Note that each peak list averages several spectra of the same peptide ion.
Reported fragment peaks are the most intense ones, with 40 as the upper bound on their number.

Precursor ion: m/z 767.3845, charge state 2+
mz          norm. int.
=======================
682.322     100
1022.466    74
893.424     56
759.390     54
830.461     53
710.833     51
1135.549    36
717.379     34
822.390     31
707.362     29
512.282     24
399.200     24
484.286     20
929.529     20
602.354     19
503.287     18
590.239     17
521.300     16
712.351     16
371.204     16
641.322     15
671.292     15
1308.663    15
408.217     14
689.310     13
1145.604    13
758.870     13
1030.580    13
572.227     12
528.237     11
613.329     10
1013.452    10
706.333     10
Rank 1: IGPMLEADGELFNK
Probability correct: 0.99
Could also be: none close
Modified residues: none
Theoretical neutral mass: 1532.7545 Da
Explained intensity: 64%
Cleavages seen: 9 of 13
Fragment annotation: a4+ = 371.204, b4+ = 399.200, y3+ = 408.217, a5+ = 484.286, y4-H2O+ = 503.287, b5+ = 512.282, y4+ = 521.300, a6+ = 613.329, b6+ = 641.322, y12++ = 682.322, y6+ = 707.362, y13++ = 710.833, b7+ = 712.351, y7+ = 822.390, y8+ = 893.424, b10+ = 1013.452, y9+ = 1022.466, y10+ = 1135.549

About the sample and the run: Species of origin: Zea mays. Fragmented using CID.